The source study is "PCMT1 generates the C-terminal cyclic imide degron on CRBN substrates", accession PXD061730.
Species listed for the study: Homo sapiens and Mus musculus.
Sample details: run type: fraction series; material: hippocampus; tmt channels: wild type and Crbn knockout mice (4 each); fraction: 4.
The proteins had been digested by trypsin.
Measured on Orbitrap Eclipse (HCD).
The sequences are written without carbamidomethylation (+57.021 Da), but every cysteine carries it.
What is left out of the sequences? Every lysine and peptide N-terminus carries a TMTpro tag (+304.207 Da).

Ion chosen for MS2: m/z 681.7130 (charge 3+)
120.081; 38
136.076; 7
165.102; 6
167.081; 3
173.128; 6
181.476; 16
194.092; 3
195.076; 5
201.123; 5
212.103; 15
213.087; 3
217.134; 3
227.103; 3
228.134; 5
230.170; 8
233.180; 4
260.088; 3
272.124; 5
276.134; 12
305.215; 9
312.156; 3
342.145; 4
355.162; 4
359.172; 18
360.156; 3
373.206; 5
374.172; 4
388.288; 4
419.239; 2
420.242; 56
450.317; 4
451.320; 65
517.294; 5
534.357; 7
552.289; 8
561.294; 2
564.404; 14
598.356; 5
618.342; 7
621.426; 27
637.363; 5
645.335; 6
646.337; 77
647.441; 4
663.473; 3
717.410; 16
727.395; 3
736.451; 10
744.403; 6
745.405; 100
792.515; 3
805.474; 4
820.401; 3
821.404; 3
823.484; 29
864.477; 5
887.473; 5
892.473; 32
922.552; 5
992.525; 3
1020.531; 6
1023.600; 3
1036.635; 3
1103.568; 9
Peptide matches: {"DPEVFQTVSDGLK": "99%"}
Error: -0.5 ppm
Intensity explained: 73%
Bond coverage: 12 of 12
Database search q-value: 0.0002
Neutral mass: 2042.117 Da
Order not fixed by the main ion series: none
Fragment matches:
120.081; 38 [F immonium]
136.076; 7 [?]
165.102; 6 [?]
167.081; 3 [?]
173.128; 6 [internal TV-CO]
181.476; 16 [?]
194.092; 3 [?]
195.076; 5 [?]
201.123; 5 [internal TV]
212.103; 15 [?]
213.087; 3 [?]
217.134; 3 [?]
227.103; 3 [internal PE]
228.134; 5 [?]
230.170; 8 [?]
233.180; 4 [?]
260.088; 3 [internal SDG]
272.124; 5 [?]
276.134; 12 [internal FQ]
305.215; 9 [cleaved tag]
312.156; 3 [?]
342.145; 4 [?]
355.162; 4 [?]
359.172; 18 [?]
360.156; 3 [?]
373.206; 5 [?]
374.172; 4 [?]
388.288; 4 [?]
419.239; 2 [?]
420.242; 56 [b1]
450.317; 4 [?]
451.320; 65 [y1]
517.294; 5 [b2]
534.357; 7 [?]
552.289; 8 [?]
561.294; 2 [?]
564.404; 14 [y2]
598.356; 5 [?]
618.342; 7 [a3]
621.426; 27 [y3]
637.363; 5 [?]
645.335; 6 [?]
646.337; 77 [b3]
647.441; 4 [?]
663.473; 3 [?]
717.410; 16 [a4]
727.395; 3 [b4-H2O]
736.451; 10 [y4]
744.403; 6 [?]
745.405; 100 [b4]
792.515; 3 [?]
805.474; 4 [y5-H2O]
820.401; 3 [?]
821.404; 3 [?]
823.484; 29 [y5]
864.477; 5 [a5]
887.473; 5 [?]
892.473; 32 [b5]
922.552; 5 [y6]
992.525; 3 [?]
1020.531; 6 [b6]
1023.600; 3 [y7]
1036.635; 3 [?]
1103.568; 9 [b7-H2O]